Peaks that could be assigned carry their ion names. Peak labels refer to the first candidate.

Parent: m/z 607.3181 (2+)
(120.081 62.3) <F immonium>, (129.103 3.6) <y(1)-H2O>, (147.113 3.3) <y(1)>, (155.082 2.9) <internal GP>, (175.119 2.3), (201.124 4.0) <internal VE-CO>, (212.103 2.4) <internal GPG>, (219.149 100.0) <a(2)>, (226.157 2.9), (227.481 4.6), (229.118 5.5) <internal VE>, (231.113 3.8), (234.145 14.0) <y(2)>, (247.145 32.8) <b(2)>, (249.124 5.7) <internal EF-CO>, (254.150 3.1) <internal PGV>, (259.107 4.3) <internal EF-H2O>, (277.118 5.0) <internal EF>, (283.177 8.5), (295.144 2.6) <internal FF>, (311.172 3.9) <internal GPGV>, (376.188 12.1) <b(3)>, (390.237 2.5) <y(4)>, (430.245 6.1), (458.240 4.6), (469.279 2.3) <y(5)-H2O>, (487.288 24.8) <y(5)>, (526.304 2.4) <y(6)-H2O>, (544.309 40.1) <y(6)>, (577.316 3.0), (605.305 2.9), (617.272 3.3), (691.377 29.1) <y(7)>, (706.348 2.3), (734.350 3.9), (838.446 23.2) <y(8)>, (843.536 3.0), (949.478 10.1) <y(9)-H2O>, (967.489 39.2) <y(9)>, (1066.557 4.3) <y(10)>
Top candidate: FVEFFGPGVSK
Probability: 99%
Alternatives: nothing close
Mods: none
Theoretical neutral mass: 1212.6179 Da
Error: +3.1 ppm
Share of listed intensity explained: 90%
Residues the ladder does not order: G8-V9

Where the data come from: The digestion used trypsin. The fragmentation method was HCD, and the measurements were made on Q Exactive HF.